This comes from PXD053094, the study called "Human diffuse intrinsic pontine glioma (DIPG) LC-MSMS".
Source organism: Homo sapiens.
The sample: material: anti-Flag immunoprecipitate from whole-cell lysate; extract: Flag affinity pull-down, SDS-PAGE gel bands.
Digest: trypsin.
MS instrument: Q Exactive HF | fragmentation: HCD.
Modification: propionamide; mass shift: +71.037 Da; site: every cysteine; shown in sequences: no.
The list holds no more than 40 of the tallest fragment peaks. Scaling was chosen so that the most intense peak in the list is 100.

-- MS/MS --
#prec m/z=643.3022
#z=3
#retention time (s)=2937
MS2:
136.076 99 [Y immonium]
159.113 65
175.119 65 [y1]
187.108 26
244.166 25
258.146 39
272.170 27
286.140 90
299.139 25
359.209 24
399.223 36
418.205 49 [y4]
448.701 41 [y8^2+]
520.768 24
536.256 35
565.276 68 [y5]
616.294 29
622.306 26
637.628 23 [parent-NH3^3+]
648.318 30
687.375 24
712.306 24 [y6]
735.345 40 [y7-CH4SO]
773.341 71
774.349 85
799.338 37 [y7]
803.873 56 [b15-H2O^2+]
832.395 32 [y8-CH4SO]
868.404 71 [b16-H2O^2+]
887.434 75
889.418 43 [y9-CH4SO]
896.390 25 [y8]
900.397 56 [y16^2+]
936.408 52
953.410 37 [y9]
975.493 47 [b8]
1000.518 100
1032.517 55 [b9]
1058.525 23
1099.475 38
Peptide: KSDRPVYEGPSM[Oxidation]FGGER
Posterior probability: 0.99
Molecular formula: C82H126N24O28S | Intensity explained: 47% | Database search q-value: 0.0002 | From protein: YLP motif-containing protein 1 (YLPM1, P49750) | Protein positions: 1769-1785 | Neutral mass: 1926.885 Da